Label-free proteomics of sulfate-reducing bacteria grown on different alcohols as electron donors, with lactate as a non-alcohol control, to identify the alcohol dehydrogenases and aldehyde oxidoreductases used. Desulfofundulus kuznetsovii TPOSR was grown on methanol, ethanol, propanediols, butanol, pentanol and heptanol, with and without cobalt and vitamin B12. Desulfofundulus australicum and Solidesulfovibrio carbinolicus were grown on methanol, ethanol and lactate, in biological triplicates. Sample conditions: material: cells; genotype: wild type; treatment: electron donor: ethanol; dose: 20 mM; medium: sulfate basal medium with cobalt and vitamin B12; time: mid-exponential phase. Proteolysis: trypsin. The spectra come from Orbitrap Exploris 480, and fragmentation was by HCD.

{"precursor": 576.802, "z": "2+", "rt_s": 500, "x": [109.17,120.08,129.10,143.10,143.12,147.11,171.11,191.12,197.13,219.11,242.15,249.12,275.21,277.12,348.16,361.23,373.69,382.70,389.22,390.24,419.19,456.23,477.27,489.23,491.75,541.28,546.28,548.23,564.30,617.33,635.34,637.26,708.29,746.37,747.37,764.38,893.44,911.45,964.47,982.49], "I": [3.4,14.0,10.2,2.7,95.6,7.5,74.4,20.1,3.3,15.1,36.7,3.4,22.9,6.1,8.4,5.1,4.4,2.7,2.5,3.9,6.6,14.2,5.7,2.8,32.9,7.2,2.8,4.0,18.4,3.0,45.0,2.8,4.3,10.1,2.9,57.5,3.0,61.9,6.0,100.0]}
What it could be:
1. AVAFEASSDKK	99%
Formula: C50H81N13O18
Calculated mass: 1151.5823 Da
Share of listed intensity explained: 96%
Bonds covered: 10 of 10
Protein match: Riboflavin biosynthesis protein RibBA (ribBA, A0A4P6HU99)
Position in protein: 224-234
Order taken from the database: none
Matched peaks: 120.08 imm. F; 129.10 y1-H2O; 143.12 a2; 147.11 y1; 171.11 b2; 191.12 AF-CO internal; 219.11 AF internal; 242.15 b3; 249.12 FE-CO internal; 275.21 y2; 277.12 FE internal; 348.16 AFE internal; 361.23 a4; 373.69 y7-H2O 2+; 382.70 y7 2+; 389.22 b4; 390.24 y3; 419.19 AFEA internal; 456.23 y8 2+; 477.27 y4; 491.75 y9 2+; 541.28 y10 2+; 564.30 y5; 617.33 y6-H2O; 635.34 y6; 746.37 y7-H2O; 764.38 y7; 893.44 y8-H2O; 911.45 y8; 964.47 y9-H2O; 982.49 y9